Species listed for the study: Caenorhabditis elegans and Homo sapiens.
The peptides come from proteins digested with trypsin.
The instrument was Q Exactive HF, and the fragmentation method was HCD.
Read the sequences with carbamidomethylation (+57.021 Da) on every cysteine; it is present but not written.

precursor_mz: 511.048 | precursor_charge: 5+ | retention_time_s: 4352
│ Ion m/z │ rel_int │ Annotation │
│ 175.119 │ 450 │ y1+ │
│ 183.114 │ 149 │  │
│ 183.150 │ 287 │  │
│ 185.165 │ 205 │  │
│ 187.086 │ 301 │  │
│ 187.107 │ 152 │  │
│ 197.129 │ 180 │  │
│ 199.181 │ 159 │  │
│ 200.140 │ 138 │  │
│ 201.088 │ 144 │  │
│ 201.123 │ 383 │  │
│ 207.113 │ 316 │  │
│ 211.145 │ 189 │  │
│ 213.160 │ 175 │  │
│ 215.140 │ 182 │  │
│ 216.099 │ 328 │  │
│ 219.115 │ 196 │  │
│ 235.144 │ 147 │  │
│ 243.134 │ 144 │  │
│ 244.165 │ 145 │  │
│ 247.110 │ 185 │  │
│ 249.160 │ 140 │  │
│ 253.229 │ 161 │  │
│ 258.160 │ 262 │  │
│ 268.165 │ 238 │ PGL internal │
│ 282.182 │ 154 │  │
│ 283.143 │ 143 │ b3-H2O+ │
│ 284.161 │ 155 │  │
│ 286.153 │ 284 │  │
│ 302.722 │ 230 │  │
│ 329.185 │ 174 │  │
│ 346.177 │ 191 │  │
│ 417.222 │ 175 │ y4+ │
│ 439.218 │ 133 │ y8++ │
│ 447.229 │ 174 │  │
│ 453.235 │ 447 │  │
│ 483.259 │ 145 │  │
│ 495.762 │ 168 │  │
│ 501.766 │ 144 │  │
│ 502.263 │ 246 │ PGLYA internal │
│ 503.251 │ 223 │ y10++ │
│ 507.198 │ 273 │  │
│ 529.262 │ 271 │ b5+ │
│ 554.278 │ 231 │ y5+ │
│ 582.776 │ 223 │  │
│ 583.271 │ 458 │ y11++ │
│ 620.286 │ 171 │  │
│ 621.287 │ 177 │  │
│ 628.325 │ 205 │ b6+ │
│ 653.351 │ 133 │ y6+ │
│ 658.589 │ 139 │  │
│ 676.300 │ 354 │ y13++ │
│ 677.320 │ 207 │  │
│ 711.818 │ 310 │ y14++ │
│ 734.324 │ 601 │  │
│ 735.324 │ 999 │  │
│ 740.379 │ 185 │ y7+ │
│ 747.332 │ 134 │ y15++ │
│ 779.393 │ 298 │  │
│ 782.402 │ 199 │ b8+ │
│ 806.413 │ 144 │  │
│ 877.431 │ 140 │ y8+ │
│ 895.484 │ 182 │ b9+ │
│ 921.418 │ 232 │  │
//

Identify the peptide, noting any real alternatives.
* KGDEVVPGLYAAGECGAHSVHGANR (confidence 0.99)

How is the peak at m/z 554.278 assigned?
m/z 554.278 corresponds to y5+, i.e. the last 5 residues (HGANR), charge 1+.

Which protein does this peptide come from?
Succinate dehydrogenase [ubiquinone] flavoprotein subunit, mitochondrial (sdha-1, Q09508, Caenorhabditis elegans), residues 409 to 433.

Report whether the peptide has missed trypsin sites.
1 altogether: after K1.

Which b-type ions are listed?
b5, b6, b8 and b9.